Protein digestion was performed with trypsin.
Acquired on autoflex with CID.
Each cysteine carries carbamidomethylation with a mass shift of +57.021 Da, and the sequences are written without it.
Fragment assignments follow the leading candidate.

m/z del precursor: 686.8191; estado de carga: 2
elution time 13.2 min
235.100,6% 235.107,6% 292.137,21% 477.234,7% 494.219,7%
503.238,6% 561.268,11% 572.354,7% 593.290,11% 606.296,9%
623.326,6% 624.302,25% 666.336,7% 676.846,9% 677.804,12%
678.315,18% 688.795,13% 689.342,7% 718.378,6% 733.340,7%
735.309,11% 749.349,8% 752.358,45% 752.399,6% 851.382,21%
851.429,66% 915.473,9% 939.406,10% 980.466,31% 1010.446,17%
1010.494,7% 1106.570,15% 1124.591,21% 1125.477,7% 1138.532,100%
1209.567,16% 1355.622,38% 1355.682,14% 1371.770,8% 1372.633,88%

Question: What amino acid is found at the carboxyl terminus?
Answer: Lysine (K).

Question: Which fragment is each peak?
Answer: 1138.53 y10, 1372.63 precursor, 851.43 y7, 752.36 y6, 980.47 y8, 624.30 y5, 678.32 precursor-NH3^2+, 1010.45 b9, 1209.57 y11, 677.80 precursor-H2O^2+, 561.27 y10-NH3^2+, 606.30 y5-H2O, 749.35 b7, 1125.48 b10, 477.23 y4, 235.11 b2

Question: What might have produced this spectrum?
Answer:
1. YAGTEVQFNDTK	0.99